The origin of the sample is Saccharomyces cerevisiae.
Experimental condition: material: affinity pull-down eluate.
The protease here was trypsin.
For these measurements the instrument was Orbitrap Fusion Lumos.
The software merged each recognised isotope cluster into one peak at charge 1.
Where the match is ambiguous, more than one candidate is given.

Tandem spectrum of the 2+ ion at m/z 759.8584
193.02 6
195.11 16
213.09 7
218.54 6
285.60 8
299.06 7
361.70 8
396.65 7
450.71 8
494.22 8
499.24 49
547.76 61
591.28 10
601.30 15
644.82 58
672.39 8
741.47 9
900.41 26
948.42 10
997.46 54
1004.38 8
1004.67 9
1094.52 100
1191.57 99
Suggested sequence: ETPPPPPSN(deam)GYYAK
Confidence: 0.85
Chemical formula: C70H99N15O23 | Calculated mass: 1517.7038 Da | Precursor error: -1.0 ppm | Intensity explained: 86% | Bonds covered: 6 of 13 | Measured neutral mass: 1517.702 Da | Residues the ladder does not order: E1-T2, P7-N9, G10-K14
Peak labels:
internal-PP	195.11
b2-H2O	213.09
y8++	450.71
internal-PPPSN(deam)	494.22
y9++	499.24
y10++	547.76
internal-PPPPSN(deam)	591.28
y5	601.30
y12++	644.82
y8	900.41
y9	997.46
y10	1094.52
y11	1191.57